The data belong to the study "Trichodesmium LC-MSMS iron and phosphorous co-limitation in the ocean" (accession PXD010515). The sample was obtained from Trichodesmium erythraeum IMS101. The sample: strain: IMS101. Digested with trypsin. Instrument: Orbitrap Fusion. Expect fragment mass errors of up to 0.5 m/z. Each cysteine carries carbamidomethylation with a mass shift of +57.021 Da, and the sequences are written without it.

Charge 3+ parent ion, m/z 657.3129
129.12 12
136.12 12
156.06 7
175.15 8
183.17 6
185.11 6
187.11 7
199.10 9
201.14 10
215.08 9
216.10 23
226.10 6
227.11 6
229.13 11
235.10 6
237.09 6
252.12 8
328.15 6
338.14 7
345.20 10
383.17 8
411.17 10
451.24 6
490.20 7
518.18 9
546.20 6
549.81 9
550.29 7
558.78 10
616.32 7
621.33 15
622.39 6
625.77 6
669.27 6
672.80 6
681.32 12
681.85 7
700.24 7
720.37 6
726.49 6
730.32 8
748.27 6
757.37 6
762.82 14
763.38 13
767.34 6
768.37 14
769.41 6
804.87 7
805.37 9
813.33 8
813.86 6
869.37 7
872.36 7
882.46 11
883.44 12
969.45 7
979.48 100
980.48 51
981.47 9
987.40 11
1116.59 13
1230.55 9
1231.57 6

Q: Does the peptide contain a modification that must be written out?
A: No reportable modification.

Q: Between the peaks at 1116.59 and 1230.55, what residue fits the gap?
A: Observed difference: 113.96. Matching residue: asparagine (N). Residue mass: 114.04.

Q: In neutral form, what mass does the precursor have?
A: That works out to 1968.917 Da: (m/z − 1.00728) × 3.

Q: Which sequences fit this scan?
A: TNETYMNHPNFGLLYR - 0.99

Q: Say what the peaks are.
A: 175.15 (y1), 338.14 (y2), 451.24 (y3), 226.10 (y3^2), 621.33 (y5), 768.37 (y6), 882.46 (y7), 979.48 (y8), 490.20 (y8^2), 1116.59 (y9), 558.78 (y9^2), 1230.55 (y10), 616.32 (y10^2), 411.17 (y10^3), 681.32 (y11^2), 762.82 (y12^2), 813.33 (y13^2), 216.10 (b2), 345.20 (b3), 199.10 (b2-17), 328.15 (b3-17), 136.12 (immonium Y), 622.39 (y5+i), 769.41 (y6+i), 980.48 (y8+i), 1231.57 (y10+i)

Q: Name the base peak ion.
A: The signal at m/z 979.48 corresponds to y8, namely the last 8 residues (PNFGLLYR), charge 1+.

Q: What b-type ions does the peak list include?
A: b2 and b3.